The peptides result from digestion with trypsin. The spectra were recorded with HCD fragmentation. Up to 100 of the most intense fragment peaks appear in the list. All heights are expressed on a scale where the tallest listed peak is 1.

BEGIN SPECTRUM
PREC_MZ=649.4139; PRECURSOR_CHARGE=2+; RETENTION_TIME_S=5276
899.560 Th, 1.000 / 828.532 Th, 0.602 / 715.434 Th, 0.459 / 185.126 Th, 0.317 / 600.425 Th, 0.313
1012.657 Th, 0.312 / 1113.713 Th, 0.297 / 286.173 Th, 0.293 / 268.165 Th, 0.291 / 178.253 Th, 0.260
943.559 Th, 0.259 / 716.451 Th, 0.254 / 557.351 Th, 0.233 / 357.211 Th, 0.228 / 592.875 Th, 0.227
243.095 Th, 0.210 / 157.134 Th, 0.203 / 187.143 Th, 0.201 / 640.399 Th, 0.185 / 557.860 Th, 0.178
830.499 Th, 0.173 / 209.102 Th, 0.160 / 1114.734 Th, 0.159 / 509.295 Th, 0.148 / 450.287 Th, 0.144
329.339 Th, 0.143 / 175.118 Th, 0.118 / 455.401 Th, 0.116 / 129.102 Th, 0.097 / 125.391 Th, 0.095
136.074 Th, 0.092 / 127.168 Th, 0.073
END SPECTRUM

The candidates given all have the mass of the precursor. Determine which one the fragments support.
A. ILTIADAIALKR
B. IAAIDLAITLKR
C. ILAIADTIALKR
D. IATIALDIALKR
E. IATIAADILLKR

D - IATIALDIALKR. The number of matched b and y ions is 3 for A, 5 for B, 3 for C, 12 for D and 10 for E.

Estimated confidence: 0.99
Matched peaks: 157.134: a2, 175.118: y1, 185.126: b2, 268.165: b3-H2O, 286.173: b3, 357.211: internal-ATIA, 450.287: y8^2, 557.351: y10^2, 592.875: y11^2, 600.425: y5, 640.399: precursor-H2O^2, 715.434: y6, 828.532: y7, 899.560: y8, 1012.657: y9, 1113.713: y10